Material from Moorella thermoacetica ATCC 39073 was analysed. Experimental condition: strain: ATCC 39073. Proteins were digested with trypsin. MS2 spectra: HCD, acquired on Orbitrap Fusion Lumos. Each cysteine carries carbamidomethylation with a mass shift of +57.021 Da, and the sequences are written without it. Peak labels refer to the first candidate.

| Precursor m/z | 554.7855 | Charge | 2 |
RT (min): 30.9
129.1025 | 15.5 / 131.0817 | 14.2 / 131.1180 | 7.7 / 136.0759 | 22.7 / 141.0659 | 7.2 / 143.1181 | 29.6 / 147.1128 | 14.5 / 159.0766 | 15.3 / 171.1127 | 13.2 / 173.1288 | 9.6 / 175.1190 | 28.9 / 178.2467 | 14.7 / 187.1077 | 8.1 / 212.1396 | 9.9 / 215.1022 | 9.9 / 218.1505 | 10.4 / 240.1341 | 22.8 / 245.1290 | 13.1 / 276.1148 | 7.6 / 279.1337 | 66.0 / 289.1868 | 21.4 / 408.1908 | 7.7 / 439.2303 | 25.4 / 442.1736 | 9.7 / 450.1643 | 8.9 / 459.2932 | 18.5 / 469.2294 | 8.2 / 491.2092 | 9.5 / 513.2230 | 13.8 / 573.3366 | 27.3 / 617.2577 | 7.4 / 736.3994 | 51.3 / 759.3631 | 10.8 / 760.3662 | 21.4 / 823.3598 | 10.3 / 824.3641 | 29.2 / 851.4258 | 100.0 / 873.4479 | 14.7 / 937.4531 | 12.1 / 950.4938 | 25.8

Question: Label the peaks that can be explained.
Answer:
ion	m/z
y1 +K	147.1128
y2 +A	218.1505
y3 +A	289.1868
y5 +GL	459.2932
y6 +N	573.3366
y7 +Y	736.3994
y8 +D	851.4258
y9 +V	950.4938
b2 +GT	159.0766
y1-H2O	129.1025
b2-H2O	141.0659
b3-H2O	240.1341
a2	131.0817
int(GL-CO)	143.1181
int(GL)	171.1127
int(VD-CO)	187.1077
int(VD)	215.1022
int(DYNG)	450.1643
imm(Y)	136.0759

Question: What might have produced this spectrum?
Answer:
#1 GTVDYNGLAAK: 0.99

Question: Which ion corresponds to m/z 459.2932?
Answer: The peak at m/z 459.2932 comes from y5, that is, the last 5 residues (GLAAK), charge 1+.